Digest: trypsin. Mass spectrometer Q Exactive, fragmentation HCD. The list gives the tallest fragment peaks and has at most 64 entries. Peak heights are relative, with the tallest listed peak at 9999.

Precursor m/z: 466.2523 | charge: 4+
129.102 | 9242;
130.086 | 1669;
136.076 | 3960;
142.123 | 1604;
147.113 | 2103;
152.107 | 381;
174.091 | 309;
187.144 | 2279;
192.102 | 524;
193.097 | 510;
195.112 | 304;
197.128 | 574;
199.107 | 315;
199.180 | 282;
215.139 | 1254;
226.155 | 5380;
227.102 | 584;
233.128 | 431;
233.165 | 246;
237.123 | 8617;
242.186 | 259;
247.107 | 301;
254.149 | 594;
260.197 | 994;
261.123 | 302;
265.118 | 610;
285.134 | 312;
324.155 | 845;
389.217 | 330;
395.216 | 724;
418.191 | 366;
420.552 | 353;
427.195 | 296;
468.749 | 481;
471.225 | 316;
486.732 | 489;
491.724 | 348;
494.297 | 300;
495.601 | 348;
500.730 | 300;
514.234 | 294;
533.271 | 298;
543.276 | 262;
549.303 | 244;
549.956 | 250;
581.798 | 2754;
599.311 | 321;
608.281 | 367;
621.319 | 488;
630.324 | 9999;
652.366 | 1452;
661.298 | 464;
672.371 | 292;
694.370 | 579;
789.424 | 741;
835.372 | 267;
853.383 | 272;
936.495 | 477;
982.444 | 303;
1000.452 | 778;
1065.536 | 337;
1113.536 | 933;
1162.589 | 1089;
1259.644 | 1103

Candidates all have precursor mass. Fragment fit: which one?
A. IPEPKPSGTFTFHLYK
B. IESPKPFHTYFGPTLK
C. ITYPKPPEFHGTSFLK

C, ITYPKPPEFHGTSFLK.

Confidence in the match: 0.99
Annotation: 129.102 y1-H2O, 130.086 y1-NH3, 136.076 immonium Y, 147.113 y1, 187.144 a2, 195.112 int(PP), 197.128 b2-H2O, 199.107 int(PE-CO), 215.139 b2, 226.155 int(PK), 227.102 int(PE), 233.128 int(YP-CO), 237.123 int(TY-CO), 242.186 y2-H2O, 247.107 int(TY-H2O), 260.197 y2, 261.123 int(YP), 265.118 int(TY), 285.134 int(FH), 324.155 int(PPE), 389.217 int(YPK), 395.216 y7(2+), 420.552 y11(3+), 468.749 y8(2+), 471.225 int(PPEF), 494.297 y4, 495.601 y13(3+), 533.271 y9(2+), 549.303 int(PKPPE), 549.956 y14(3+), 581.798 y10(2+), 608.281 int(PPEFH), 621.319 y11-H2O(2+), 630.324 y11(2+), 652.366 y6, 694.370 y12(2+), 789.424 y7, 936.495 y8, 1065.536 y9, 1162.589 y10, 1259.644 y11